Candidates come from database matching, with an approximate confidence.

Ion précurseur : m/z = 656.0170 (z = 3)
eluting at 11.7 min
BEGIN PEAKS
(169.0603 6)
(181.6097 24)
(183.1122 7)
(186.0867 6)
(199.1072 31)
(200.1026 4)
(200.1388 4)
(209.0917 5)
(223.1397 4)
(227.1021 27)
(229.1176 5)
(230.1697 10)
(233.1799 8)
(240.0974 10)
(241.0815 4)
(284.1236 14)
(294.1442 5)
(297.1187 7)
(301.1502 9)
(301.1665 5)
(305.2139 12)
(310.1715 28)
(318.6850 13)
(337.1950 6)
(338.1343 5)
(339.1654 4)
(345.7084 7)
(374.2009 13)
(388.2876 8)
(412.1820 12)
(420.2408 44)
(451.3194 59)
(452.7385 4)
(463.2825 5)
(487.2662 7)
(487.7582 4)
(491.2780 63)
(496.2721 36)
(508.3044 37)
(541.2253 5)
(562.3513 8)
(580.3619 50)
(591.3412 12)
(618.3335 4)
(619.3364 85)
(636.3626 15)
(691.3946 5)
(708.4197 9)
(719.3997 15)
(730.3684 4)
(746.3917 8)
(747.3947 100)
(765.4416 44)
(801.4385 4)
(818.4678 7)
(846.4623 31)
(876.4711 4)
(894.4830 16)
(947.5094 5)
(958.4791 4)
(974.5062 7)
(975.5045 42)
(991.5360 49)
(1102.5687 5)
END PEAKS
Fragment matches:
mz,ion
451.3194,y1
580.3619,y2
708.4197,y3
765.4416,y4
894.4830,y5
991.5360,y6
496.2721,y6^2
420.2408,b1
491.2780,b2
619.3364,b3
747.3947,b4
846.4623,b5
975.5045,b6
562.3513,y2-18
691.3946,y3-17
345.7084,y3-18^2
876.4711,y5-18
974.5062,y6-17
487.2662,y6-18^2
487.7582,y6-17^2
1102.5687,y7-18
730.3684,b4-17
958.4791,b6-17
463.2825,a2
591.3412,a3
719.3997,a4
818.4678,a5
947.5094,a6
186.0867,int(GQ)
199.1072,int(EP-28)
200.1026,int(AQ)
209.0917,int(EP-18)
227.1021,int(EP)
229.1176,int(VE)
284.1236,int(PEG)
412.1820,int(PEGQ)
541.2253,int(PEGQE)
305.2139,intact tag
Proposed sequence: (+304.21)-DAQQVEPEGQEK(+304.21) (99%)
Elemental formula: C71[13C]14H138N18[15N]4O30 | Precursor mass error: -0.4 ppm | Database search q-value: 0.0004 | Taxon: Homo sapiens | Residues the ladder does not order: none

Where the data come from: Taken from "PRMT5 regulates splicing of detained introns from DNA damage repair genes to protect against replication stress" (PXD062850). The sample analysed here came from Homo sapiens. The sample: material: Merkel cell carcinoma cells. Digestion protease: trypsin. Mass spectrometer Orbitrap Eclipse, fragmentation HCD.